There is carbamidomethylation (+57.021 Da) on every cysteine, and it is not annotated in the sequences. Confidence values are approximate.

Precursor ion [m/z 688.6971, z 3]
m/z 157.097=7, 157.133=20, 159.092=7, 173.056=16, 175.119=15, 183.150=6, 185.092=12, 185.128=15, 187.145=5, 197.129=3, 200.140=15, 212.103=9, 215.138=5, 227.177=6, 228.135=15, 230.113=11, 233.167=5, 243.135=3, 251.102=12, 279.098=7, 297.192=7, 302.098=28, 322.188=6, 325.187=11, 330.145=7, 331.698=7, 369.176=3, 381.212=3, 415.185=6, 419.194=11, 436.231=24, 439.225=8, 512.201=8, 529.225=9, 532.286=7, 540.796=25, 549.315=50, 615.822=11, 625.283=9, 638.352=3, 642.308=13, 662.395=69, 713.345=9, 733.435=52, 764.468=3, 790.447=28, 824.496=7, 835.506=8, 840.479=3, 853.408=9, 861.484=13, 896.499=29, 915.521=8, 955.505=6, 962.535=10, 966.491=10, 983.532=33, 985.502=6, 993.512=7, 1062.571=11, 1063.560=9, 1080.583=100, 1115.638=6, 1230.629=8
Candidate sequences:
1. AIAGETILADM[Oxidation]TAGAPALSFK (90%)
Formula: C91H150N22O30S
Mass error: +4.2 ppm
Backbone bonds with an ion: 9 of 20
Precursor neutral mass: 2063.069 Da
Residues whose order the peaks leave open: A1-I2, A3-A9, P16-L18, S19-K21
Fragment ions:
m/z 157.133: a2
m/z 185.128: b2
m/z 212.103: int TAG-18
m/z 230.113: int TAG
m/z 331.698: y6(2+)
m/z 381.212: y3
m/z 638.352: b7-18
m/z 662.395: y6
m/z 733.435: y7
m/z 790.447: y8
m/z 840.479: b9
m/z 861.484: y9
m/z 955.505: b10
m/z 962.535: y10

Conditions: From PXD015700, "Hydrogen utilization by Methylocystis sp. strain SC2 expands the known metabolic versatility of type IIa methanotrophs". The biological source of the sample is Methylocystis hydrogenophila. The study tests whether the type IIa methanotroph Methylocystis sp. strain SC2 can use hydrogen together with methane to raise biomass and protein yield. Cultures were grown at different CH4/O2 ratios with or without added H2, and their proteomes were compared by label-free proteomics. Sample details: strain: SC2; material: cells. The peptides result from digestion with trypsin. Spectrometer: Q Exactive.